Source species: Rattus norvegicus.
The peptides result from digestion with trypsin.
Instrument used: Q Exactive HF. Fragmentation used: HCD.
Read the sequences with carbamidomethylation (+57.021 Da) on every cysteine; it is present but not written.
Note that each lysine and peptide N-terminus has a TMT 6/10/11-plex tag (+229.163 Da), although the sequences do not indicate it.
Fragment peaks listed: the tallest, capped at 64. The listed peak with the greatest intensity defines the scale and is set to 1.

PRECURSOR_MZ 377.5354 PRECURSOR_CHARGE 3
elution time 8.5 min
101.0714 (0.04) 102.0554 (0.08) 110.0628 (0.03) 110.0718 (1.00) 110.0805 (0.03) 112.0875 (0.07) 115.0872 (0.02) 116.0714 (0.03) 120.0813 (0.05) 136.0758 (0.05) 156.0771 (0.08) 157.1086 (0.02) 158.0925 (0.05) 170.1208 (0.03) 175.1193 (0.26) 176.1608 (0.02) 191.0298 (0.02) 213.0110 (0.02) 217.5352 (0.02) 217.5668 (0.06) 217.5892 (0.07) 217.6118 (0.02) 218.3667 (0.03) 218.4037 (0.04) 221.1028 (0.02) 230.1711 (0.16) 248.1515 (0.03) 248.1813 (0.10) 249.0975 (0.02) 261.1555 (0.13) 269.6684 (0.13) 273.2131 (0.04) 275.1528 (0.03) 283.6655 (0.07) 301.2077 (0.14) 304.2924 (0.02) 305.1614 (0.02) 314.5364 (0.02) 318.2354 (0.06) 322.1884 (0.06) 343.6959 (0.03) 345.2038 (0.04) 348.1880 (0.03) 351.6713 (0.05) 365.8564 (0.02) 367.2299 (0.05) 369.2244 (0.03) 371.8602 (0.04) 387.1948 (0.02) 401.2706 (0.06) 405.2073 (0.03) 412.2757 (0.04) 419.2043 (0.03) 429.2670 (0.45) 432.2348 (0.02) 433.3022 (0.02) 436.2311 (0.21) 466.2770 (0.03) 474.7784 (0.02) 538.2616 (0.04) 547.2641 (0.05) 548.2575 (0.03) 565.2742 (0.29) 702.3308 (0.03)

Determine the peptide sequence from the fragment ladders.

At charge 3+, a precursor m/z of 377.5354 gives a neutral mass of 1129.584 Da.

y ladder as read from the C-terminus, with water plus a proton (19.018) as the base:
y1 175.1193: +156.1015 = R
y2 322.1884: +147.0691 = F
y3 436.2311: +114.0427 = N
y4 565.2742: +129.0431 = E
y5 702.3308: +137.0566 = H
Step from the last y ion to MH+: 428.26 = a gap consistent with A + Q, after taking off the terminal +229.16

b series read N-terminus first; origin at a proton (1.007):
b1 301.2077: +300.2004 = A with the terminal +229.16
b2 429.2670: +128.0593 = Q

Peptide: AQHENFR | calculated mass: 1129.583 Da.

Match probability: 0.99
Labelled peaks: 101.0714: Imm-Q, 102.0554: Imm-E, 110.0718: Imm-H, 112.0875: Imm-R-NH3, 120.0813: Imm-F, 157.1086: y1-H2O, 158.0925: y1-NH3, 175.1193: y1, 230.1711: whole tag, 273.2131: a1, 275.1528: b3-NH3^2, 283.6655: b3^2, 301.2077: b1, 305.1614: y2-NH3, 322.1884: y2, 348.1880: b4^2, 351.6713: y5^2, 371.8602: prec-NH3^3, 401.2706: a2, 405.2073: b5^2, 419.2043: y3-NH3, 429.2670: b2, 436.2311: y3, 547.2641: y4-H2O, 565.2742: y4, 702.3308: y5